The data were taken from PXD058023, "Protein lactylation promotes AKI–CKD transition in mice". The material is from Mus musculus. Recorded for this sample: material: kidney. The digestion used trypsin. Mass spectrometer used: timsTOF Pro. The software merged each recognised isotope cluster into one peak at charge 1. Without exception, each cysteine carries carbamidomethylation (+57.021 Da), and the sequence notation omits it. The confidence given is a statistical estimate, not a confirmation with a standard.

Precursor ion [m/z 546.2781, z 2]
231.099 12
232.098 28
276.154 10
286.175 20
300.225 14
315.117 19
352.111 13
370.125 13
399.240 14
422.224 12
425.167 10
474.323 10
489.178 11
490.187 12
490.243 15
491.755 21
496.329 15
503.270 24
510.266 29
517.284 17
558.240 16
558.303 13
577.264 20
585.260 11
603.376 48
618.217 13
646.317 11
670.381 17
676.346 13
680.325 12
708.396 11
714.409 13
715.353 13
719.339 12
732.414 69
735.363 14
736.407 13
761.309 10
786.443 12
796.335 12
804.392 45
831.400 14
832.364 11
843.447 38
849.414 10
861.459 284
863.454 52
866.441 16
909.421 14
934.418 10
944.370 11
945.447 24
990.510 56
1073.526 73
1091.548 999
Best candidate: TEEEEK[+86.0368]IK
Chance of being right: 45%
Next best: TEEEEK[+86.0368]LK (prob. 45%)
Measured neutral mass: 1090.542 Da
Identified fragments (top candidate): {"precursor": 1091.548, "y6": 861.459, "y5": 732.414, "y7": 990.510, "y4": 603.376, "y6-H2O": 843.447, "b7": 945.447, "b5": 618.217, "y5-H2O": 714.409, "b2": 231.099, "y6-H2O²⁺": 422.224, "b6": 832.364, "b4": 489.178, "y3": 474.323}